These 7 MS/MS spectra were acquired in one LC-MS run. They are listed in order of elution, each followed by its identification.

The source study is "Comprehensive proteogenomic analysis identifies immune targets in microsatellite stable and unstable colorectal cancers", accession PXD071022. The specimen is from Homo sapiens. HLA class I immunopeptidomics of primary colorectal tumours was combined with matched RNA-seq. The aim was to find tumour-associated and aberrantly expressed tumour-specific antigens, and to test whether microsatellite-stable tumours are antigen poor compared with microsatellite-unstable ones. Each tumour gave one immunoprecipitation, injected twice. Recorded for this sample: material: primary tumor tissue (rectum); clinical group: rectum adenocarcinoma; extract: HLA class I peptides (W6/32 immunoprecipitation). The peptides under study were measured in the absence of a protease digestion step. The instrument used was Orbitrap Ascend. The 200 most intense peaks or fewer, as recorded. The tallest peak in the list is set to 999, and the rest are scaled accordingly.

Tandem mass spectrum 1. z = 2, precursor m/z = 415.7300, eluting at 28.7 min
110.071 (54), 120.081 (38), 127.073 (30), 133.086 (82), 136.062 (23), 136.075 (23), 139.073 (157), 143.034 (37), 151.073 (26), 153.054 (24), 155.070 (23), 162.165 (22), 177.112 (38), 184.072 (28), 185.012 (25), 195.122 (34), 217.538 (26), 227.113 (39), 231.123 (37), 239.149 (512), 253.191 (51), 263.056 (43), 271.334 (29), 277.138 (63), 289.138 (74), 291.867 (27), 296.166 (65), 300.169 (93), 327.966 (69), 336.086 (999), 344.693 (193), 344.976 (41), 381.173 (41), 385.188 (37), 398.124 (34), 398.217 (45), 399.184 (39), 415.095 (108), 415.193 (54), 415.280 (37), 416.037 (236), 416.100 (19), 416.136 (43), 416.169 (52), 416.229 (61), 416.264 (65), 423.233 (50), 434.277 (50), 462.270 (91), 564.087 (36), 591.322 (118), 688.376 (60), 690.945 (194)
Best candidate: AAPPAPVHA
Match confidence: almost certain, 98%
Alternative assignments: none
PTMs: none; Chemical formula: C38H59N11O10; Mass error: +1.0 ppm; Bond coverage: 4 of 8
What each peak is: 110.071 immonium H; 227.113 y_2; 296.166 y_6^2+; 344.693 y_7^2+; 423.233 y_4; 591.322 y_6; 688.376 y_7

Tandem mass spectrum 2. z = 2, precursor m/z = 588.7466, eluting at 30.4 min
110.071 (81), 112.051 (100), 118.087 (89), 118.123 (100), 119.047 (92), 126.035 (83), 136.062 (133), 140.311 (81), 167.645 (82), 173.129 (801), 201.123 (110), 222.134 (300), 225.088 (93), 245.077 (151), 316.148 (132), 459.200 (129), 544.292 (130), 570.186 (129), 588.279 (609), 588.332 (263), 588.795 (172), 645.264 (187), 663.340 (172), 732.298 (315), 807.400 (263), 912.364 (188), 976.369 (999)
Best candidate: SLDESGEHM[+15.9949]GV
Match confidence: almost certain, 99%
Alternative assignments: none
PTMs: oxidation on M9; Chemical formula: C46H73N13O21S; Mass error: +1.9 ppm; Bond coverage: 6 of 10
What each peak is: 110.071 immonium H; 118.087 y_1; 173.129 a_2; 201.123 b_2; 245.077 int DE; 316.148 b_3; 459.200 y_4; 645.264 y_6; 732.298 y_7; 912.364 y_9-64; 976.369 y_9

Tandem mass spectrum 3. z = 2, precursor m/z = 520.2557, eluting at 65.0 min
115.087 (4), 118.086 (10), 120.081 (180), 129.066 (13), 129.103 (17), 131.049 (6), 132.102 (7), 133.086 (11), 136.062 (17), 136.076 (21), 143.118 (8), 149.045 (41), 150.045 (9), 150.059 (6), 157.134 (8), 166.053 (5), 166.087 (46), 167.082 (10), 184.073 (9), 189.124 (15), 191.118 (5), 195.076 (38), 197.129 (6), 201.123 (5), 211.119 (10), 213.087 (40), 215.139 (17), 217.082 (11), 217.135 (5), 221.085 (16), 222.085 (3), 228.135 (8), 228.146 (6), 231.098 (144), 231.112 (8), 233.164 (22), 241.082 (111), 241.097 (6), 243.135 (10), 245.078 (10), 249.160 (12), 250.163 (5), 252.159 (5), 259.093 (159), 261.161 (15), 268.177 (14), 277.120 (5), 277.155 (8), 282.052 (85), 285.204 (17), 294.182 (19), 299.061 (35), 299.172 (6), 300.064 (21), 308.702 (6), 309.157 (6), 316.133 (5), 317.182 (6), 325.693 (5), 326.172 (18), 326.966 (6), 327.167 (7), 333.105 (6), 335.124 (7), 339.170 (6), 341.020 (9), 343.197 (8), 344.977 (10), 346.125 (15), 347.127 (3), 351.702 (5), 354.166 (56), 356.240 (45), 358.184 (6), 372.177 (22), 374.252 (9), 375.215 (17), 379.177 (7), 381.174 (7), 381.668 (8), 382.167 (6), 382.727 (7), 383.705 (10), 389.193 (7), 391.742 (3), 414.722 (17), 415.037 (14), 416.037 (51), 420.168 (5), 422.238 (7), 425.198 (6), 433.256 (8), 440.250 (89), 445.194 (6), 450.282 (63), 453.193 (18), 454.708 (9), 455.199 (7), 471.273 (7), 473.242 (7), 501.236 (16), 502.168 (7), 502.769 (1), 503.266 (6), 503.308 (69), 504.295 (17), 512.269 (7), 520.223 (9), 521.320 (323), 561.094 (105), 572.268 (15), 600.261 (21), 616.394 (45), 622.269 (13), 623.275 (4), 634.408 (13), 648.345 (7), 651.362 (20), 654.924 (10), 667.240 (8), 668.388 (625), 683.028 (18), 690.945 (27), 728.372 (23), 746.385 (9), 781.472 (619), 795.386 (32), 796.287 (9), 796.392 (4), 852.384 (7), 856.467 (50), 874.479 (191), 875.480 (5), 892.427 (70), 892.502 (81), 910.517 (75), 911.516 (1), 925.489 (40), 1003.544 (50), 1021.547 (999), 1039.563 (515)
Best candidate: FPM[+15.9949]AHPPNL
Match confidence: highly likely, 90%
Alternative assignments: none
PTMs: oxidation on M3; Chemical formula: C48H70N12O12S; Mass error: +1.1 ppm; Bond coverage: 6 of 8
What each peak is: 120.081 immonium F; 132.102 y_1; 217.135 a_2; 228.135 y_2-18; 326.172 y_3-17; 343.197 y_3; 422.238 y_4-18; 440.250 y_4; 445.194 b_4-18; 454.708 b_8^2+; 572.268 a_5; 600.261 b_5; 648.345 y_6; 795.386 y_7; 796.392 y_7 isotope; 892.427 y_8
Probable co-eluting peptide: EELFARKF (2+, m/z 520.28): 166.087 y_1; 259.093 b_2; 294.182 y_2; 372.177 b_3; 450.282 y_3; 521.320 y_4; 668.388 y_5; 746.385 b_6; 781.472 y_6; 874.479 b_7; 910.517 y_7

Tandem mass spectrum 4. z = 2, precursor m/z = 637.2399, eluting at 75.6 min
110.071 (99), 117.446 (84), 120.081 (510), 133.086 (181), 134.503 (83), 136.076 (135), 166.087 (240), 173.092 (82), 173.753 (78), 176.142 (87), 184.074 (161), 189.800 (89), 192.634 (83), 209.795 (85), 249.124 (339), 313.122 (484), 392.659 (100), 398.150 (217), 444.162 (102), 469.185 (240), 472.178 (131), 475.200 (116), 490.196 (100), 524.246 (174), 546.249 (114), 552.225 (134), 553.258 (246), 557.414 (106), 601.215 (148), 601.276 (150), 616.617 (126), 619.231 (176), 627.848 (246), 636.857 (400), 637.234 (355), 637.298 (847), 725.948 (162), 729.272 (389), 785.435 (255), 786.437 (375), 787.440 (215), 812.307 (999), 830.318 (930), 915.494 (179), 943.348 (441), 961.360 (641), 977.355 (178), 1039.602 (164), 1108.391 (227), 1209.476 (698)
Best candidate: MEHAMETMM[+15.9949]F
Match confidence: almost certain, 99%
Alternative assignments: none
PTMs: oxidation on M9; Chemical formula: C52H80N12O17S4; Mass error: +0.4 ppm; Bond coverage: 6 of 9
What each peak is: 110.071 immonium H; 120.081 immonium F; 166.087 y_1; 249.124 y_2-64; 313.122 y_2; 398.150 b_3; 444.162 y_3; 469.185 b_4; 472.178 b_8-18^2+; 729.272 b_6; 812.307 b_7-18; 830.318 b_7; 943.348 b_8-18; 961.360 b_8; 1108.391 b_9

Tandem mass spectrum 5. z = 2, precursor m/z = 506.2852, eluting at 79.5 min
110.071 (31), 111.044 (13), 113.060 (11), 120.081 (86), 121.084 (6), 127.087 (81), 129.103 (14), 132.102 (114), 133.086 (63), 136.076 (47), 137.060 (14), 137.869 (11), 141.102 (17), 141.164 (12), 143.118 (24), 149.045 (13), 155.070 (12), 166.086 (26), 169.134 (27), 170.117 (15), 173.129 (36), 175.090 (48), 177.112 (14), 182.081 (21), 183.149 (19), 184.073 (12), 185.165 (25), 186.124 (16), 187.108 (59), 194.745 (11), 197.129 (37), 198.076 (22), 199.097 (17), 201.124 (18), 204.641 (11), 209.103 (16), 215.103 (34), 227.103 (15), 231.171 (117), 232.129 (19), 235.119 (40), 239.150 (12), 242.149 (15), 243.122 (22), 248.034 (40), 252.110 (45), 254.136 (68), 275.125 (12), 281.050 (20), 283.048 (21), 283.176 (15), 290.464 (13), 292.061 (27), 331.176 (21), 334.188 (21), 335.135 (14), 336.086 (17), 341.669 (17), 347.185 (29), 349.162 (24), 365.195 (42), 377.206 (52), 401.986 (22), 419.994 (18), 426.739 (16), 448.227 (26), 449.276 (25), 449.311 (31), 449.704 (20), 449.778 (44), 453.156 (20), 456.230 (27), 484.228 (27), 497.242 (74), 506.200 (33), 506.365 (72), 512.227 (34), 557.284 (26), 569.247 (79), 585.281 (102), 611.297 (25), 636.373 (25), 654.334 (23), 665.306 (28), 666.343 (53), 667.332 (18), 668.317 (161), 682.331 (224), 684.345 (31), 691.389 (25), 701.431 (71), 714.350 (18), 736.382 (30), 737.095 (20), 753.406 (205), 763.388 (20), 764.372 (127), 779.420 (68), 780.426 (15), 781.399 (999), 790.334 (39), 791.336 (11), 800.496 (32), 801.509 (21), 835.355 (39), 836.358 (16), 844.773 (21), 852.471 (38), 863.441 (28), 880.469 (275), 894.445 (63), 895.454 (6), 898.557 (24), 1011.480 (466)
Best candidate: VPHNYGLVL
Match confidence: almost certain, 98%
Alternative assignments: none
PTMs: none; Chemical formula: C48H74N12O12; Mass error: +0.9 ppm; Bond coverage: 7 of 8
What each peak is: 110.071 immonium H; 132.102 y_1; 136.076 immonium Y; 169.134 a_2; 197.129 b_2; 231.171 y_2; 334.188 b_3; 335.135 int NYG; 349.162 int PHN; 448.227 b_4; 512.227 int PHNY; 569.247 int PHNYG; 611.297 b_5; 668.317 b_6; 682.331 int PHNYGL; 753.406 a_7; 763.388 b_7-18; 764.372 b_7-17; 781.399 b_7; 852.471 a_8; 863.441 b_8-17; 880.469 b_8

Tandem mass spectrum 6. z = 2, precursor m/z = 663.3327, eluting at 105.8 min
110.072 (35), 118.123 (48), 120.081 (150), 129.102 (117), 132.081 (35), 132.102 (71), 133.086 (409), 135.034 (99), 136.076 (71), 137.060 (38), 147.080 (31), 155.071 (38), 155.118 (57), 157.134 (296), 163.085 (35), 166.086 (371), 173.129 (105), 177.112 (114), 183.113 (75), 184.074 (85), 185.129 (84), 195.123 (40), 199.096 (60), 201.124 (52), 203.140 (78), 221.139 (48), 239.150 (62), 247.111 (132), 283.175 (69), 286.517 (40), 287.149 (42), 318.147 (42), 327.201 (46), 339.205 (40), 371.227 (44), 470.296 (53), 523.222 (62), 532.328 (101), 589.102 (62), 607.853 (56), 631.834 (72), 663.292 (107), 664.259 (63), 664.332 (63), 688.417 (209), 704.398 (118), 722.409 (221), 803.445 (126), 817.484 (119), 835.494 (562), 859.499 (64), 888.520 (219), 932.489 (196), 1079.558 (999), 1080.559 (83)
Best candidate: VM[+15.9949]FEDGVLMRL
Match confidence: almost certain, 99%
Alternative assignments: none
PTMs: oxidation on M2; Chemical formula: C58H96N14O17S2; Mass error: -0.8 ppm; Bond coverage: 6 of 10
What each peak is: 120.081 immonium F; 132.102 y_1; 183.113 b_2-64; 247.111 b_2; 523.222 b_4; 532.328 y_4; 688.417 y_6; 803.445 y_7; 932.489 y_8; 1079.558 y_9; 1080.559 y_9 isotope

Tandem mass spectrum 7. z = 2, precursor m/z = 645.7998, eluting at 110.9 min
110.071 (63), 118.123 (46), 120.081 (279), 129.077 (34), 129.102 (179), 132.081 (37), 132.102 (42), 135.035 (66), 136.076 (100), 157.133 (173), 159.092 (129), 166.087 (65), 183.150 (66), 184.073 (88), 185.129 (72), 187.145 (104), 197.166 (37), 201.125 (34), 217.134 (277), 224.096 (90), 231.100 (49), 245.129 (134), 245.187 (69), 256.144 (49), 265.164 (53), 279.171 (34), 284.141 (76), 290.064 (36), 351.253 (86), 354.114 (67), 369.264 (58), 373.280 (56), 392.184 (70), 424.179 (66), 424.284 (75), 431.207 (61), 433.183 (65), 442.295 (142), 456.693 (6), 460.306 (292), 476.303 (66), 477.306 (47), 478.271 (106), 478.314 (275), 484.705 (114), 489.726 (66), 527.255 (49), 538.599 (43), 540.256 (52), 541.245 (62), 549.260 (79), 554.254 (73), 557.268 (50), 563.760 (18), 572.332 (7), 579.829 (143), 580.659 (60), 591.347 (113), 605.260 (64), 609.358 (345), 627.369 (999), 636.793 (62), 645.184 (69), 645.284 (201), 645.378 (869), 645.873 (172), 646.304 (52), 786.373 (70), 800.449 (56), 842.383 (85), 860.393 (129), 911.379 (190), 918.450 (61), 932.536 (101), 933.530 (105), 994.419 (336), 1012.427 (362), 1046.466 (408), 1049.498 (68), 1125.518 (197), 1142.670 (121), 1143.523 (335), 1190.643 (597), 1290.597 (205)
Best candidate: FPWGDGNHTLF
Match confidence: almost certain, 99%
Alternative assignments: none
PTMs: none; Chemical formula: C62H79N15O16; Mass error: +1.6 ppm; Bond coverage: 6 of 10
What each peak is: 110.071 immonium H; 120.081 immonium F; 159.092 immonium W; 166.087 y_1; 217.134 a_2; 245.129 b_2; 279.171 y_2; 431.207 b_3; 554.254 b_10-18^2+; 636.793 p-18^2+; 842.383 y_8-18; 860.393 y_8; 911.379 b_8; 994.419 b_9-18; 1012.427 b_9; 1046.466 y_9; 1125.518 b_10; 1143.523 y_10; 1290.597 p